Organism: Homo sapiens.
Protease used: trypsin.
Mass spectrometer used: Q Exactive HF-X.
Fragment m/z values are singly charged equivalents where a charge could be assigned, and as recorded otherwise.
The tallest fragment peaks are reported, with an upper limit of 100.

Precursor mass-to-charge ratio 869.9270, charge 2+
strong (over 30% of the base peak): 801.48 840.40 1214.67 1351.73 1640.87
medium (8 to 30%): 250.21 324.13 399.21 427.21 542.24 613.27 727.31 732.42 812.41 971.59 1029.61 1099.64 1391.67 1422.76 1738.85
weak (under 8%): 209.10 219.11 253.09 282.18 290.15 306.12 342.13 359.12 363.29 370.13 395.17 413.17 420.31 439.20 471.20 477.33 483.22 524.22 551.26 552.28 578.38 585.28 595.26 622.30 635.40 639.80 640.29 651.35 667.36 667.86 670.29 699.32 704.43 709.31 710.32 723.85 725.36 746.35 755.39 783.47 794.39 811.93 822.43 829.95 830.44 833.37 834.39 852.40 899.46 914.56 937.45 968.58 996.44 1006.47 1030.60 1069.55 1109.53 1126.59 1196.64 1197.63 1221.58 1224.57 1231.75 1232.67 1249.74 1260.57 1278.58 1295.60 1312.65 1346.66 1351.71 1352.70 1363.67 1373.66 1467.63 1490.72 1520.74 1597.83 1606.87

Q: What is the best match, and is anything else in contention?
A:
* AFAHDAGGLPS(+79.97)GTGGLVK(+4.03) [secure, 99%]

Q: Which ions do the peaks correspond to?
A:
| m/z | ion |
|---|---|
| 250.21 | y2 |
| 363.29 | y3 |
| 420.31 | y4 |
| 477.33 | y5 |
| 578.38 | y6 |
| 635.40 | y7 |
| 899.46 | y9 |
| 1069.55 | y11 |
| 1126.59 | y12 |
| 1197.63 | y13 |
| 1312.65 | y14 |
| 725.36 | y15++ |
| 1520.74 | y16 |
| 219.11 | b2 |
| 290.15 | b3 |
| 427.21 | b4 |
| 542.24 | b5 |
| 613.27 | b6 |
| 670.29 | b7 |
| 727.31 | b8 |
| 840.40 | b9 |
| 937.45 | b10 |
| 704.43 | y8-H3PO4 |
| 801.48 | y9-H3PO4 |
| 914.56 | y10-H3PO4 |
| 971.59 | y11-H3PO4 |
| 1099.64 | y13-H3PO4 |
| 1214.67 | y14-H3PO4 |
| 1351.73 | y15-H3PO4 |
| 1422.76 | y16-H3PO4 |
| 595.26 | b6-H2O |
| 709.31 | b8-H2O |
| 1006.47 | b11-H3PO4 |
| 1221.58 | b14-H3PO4 |
| 1278.58 | b15-H3PO4 |
| 639.80 | b15-H3PO4++ |
| 1391.67 | b16-H3PO4 |
| 1490.72 | b17-H3PO4 |
| 399.21 | a4 |
| 585.28 | a6 |
| 699.32 | a8 |
| 812.41 | a9 |
| 1738.85 | parent |
| 209.10 | internal AH |
| 253.09 | internal HD |
| 324.13 | internal AHD |
| 395.17 | internal AHDA |
| 471.20 | internal FAHD |

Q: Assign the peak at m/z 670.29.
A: Peak at m/z 670.29, assigned b7: the first 7 residues (AFAHDAG), charge 1+.

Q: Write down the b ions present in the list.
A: b2, b3, b4, b5, b6, b7, b8, b9 and b10.

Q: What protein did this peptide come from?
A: Rapamycin-insensitive companion of mTOR (RICTOR, Q6R327), residues 1460 to 1477.

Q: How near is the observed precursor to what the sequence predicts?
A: Referenced to the computed m/z of 869.9267, the error is +0.3 ppm.